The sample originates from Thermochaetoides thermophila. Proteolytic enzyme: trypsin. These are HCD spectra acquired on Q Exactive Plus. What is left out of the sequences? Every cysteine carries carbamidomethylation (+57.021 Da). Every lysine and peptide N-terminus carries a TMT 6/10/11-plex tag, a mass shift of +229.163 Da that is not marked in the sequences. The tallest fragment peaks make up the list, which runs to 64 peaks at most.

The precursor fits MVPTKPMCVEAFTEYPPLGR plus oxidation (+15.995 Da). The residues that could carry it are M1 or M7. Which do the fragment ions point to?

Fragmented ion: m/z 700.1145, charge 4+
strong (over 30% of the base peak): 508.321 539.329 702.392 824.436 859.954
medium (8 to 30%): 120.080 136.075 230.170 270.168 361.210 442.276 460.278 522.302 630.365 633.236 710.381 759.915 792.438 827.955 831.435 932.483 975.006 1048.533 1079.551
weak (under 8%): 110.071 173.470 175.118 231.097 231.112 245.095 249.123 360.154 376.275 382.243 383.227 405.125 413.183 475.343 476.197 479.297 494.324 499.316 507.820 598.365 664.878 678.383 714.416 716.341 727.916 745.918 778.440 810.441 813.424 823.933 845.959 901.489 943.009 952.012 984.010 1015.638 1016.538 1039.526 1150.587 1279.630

When tested against b1 at 361.210, b2 at 460.278 and b5^2 at 508.321, the placement at M7 holds and the placement at M1 does not. The site is M7: MVPTKPM(+15.99)CVEAFTEYPPLGR.

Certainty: very strong
Marked peaks: 508.321 b5^2, 539.329 y5, 859.954 b11^2, 824.436 b10^2, 702.392 y6, 442.276 y4, 932.483 y8, 136.075 Imm-Y, 120.080 Imm-F, 831.435 y7, 270.168 y5^2, 460.278 b2, 759.915 b9^2, 710.381 b8^2, 630.365 b7^2, 1048.533 b14^2, 1079.551 y9, 522.302 y5-NH3, 361.210 b1, 633.236 internal PM(+15.99)CVE, 975.006 b13-H2O^2, 230.170 intact tag, 1150.587 y10, 984.010 b13^2, 231.097 internal TE, 405.125 internal PM(+15.99)C, 245.095 internal PM(+15.99), 231.112 internal FT-H2O, 499.316 b5-H2O^2, 175.118 y1, 1279.630 y11, 1039.526 b14-H2O^2, 1015.638 b5, 813.424 y7-H2O, 249.123 internal FT